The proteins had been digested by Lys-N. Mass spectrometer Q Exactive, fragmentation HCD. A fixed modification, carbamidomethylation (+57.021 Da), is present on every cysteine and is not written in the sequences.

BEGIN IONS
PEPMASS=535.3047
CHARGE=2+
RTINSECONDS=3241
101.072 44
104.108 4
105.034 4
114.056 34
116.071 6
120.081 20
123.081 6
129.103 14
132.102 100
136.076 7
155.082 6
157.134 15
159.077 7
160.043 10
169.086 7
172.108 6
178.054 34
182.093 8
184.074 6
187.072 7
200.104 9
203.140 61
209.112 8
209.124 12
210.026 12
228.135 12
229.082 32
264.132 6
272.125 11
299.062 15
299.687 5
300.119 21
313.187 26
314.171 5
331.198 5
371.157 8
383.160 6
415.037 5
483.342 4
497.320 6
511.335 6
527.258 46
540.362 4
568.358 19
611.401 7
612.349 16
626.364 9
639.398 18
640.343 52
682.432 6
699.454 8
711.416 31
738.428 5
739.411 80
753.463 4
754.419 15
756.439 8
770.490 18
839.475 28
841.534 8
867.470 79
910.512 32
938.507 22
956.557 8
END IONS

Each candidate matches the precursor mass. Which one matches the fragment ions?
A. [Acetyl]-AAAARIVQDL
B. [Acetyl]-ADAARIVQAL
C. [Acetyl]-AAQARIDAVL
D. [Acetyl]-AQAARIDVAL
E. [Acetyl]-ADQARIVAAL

[Acetyl]-ADAARIVQAL, labeled B. Matched b and y ions stand at 4 for A, 17 for B, 4 for C, 6 for D and 8 for E.

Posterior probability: 99%
Peak labels:
132.102,y1
203.140,y2
331.198,y3
699.454,y6
770.490,y7
841.534,y8
956.557,y9
114.056,b1
229.082,b2
300.119,b3
371.157,b4
527.258,b5
264.132,b5^2+
640.343,b6
739.411,b7
867.470,b8
938.507,b9
313.187,y3-H2O
314.171,y3-NH3
682.432,y6-NH3
753.463,y7-NH3
272.125,a3
612.349,a6
711.416,a7
839.475,a8
910.512,a9
159.077,DA-CO internal
172.108,QA-CO internal
187.072,DA internal
200.104,QA internal
228.135,VQ internal
497.320,RIVQ internal
101.072,imm. Q